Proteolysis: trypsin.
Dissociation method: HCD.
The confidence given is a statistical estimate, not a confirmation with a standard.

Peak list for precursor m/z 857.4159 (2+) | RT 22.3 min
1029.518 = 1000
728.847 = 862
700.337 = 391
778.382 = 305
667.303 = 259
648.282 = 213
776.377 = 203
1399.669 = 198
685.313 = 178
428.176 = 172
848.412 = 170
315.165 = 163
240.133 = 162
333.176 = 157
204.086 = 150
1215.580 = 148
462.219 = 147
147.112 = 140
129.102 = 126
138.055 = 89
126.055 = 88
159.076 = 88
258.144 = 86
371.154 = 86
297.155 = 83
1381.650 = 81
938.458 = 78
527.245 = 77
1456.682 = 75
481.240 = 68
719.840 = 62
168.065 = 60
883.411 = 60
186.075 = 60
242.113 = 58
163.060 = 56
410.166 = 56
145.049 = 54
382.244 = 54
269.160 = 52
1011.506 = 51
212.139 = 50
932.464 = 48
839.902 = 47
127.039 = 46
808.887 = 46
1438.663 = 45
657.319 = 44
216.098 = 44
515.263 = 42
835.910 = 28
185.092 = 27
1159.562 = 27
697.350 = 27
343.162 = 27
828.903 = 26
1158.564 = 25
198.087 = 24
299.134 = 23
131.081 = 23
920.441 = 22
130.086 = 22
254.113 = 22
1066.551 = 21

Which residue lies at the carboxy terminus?
K = lysine.

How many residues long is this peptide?
Residues: 18.

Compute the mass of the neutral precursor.
The calculation (m/z − 1.00728) × 2 returns 1712.817 Da.

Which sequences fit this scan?
* GTVGPSGEPGVKGEEGEK, probability 99%

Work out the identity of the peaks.
y1-H2O 129.102
y1-NH3 130.086
a2 131.081
y1 147.112
b2 159.076
int PS 185.092
b3-H2O 240.133
int GPS 242.113
b3 258.144
b4-H2O 297.155
int GPSG 299.134
b4 315.165
y3 333.176
int PSGE 371.154
int PGVK 382.244
y4 462.219
b6-H2O 481.240
y10 2+ 515.263
y6 648.282
a8 657.319
b8-H2O 667.303
b8 685.313
y14 2+ 700.337
b16 2+ 719.840
y15 2+ 728.847
y7 776.377
y16 2+ 778.382
y17 2+ 828.903
precursor-H2O 2+ 848.412
b11-H2O 920.441
y9 932.464
b11 938.458
y10-H2O 1011.506
y10 1029.518
b12 1066.551
y11 1158.564
y11 isotope 1159.562
y12 1215.580
b15 1381.650
y14 1399.669
b16 1438.663
y15 1456.682

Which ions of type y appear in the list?
y1, y3, y4, y6, y7, y9, y10, y11, y12, y14, y15, y16 and y17.